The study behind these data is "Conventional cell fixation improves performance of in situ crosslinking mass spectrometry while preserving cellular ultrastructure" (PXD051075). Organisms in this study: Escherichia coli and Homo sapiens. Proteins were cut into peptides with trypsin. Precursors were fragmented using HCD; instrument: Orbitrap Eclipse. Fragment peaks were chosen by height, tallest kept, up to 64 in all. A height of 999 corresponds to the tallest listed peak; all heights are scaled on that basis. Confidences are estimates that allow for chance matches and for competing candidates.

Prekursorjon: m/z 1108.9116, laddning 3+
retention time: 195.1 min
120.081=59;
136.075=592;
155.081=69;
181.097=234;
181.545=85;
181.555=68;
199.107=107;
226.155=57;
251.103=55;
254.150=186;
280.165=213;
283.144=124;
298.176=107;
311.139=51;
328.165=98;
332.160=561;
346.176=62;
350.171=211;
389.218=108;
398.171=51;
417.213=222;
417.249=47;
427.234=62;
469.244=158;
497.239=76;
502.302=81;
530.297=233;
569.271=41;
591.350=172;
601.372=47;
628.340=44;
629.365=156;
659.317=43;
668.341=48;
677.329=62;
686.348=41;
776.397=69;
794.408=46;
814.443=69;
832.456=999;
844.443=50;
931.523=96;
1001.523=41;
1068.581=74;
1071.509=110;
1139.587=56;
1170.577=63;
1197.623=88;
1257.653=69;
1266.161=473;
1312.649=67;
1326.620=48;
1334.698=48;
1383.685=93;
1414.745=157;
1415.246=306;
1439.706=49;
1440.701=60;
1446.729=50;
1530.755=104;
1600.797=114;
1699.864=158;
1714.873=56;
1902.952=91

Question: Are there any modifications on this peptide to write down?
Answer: Yes, this peptide has propionylation on K16.

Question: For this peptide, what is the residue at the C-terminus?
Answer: Residue: lysine (K).

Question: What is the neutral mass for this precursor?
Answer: 3323.713 Da = 3 × (m/z − 1.00728).

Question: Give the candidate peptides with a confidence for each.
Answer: {"VSYFPTVPGVYIVSTK(+56.03)FADEHVPGSPFTVK": "90%"}

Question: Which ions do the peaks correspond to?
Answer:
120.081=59 F immonium;
136.075=592 Y immonium;
155.081=69 internal PG;
181.097=234 internal PT-H2O;
181.545=85 unknown;
181.555=68 unknown;
199.107=107 internal PT;
226.155=57 unknown;
251.103=55 internal SY;
254.150=186 internal VPG;
280.165=213 internal PTV-H2O;
283.144=124 internal YF-CO;
298.176=107 internal PTV;
311.139=51 internal YF;
328.165=98 internal FPT-H2O;
332.160=561 b3-H2O;
346.176=62 internal FPT;
350.171=211 b3;
389.218=108 unknown;
398.171=51 internal SYF;
417.213=222 internal PGVY;
417.249=47 unknown;
427.234=62 unknown;
469.244=158 a4;
497.239=76 b4;
502.302=81 unknown;
530.297=233 internal PGVYI;
569.271=41 unknown;
591.350=172 y5;
601.372=47 unknown;
628.340=44 unknown;
629.365=156 internal PGVYIV;
659.317=43 unknown;
668.341=48 unknown;
677.329=62 b6-H2O;
686.348=41 unknown;
776.397=69 b7-H2O;
794.408=46 b7;
814.443=69 y8-H2O;
832.456=999 y8;
844.443=50 unknown;
931.523=96 y9;
1001.523=41 y18 2+;
1068.581=74 y10;
1071.509=110 unknown;
1139.587=56 y20 2+;
1170.577=63 unknown;
1197.623=88 y11;
1257.653=69 y23-NH3 2+;
1266.161=473 y23 2+;
1312.649=67 y12;
1326.620=48 unknown;
1334.698=48 unknown;
1383.685=93 y13;
1414.745=157 y26 2+;
1415.246=306 y26 2+ M+1;
1439.706=49 unknown;
1440.701=60 unknown;
1446.729=50 unknown;
1530.755=104 y14;
1600.797=114 unknown;
1699.864=158 unknown;
1714.873=56 y15;
1902.952=91 y17